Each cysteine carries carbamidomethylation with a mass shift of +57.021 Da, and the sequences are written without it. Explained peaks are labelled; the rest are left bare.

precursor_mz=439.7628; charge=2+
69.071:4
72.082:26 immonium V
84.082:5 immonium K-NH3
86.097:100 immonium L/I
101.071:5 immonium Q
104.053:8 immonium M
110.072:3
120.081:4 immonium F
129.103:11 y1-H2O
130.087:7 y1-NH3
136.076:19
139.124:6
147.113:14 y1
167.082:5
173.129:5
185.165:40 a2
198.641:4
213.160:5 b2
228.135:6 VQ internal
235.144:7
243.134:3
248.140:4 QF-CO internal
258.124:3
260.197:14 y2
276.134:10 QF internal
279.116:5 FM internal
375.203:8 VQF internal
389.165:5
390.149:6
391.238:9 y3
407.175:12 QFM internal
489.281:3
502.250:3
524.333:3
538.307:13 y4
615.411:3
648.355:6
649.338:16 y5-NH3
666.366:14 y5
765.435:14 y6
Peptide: IVQFMLK
Confidence: 99%
Calculated mass: 877.5095 Da
Precursor error: +1.7 ppm
Matched intensity: 80%
Cleavages seen: 6 of 6
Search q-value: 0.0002
Neutral mass: 877.511 Da
Residues whose order the peaks leave open: none

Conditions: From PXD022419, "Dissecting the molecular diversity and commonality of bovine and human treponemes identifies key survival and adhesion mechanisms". Experimental condition: organism: Treponema phagedenis; material: cell pellet. Proteolytic enzyme: trypsin. Acquisition instrument: Q Exactive.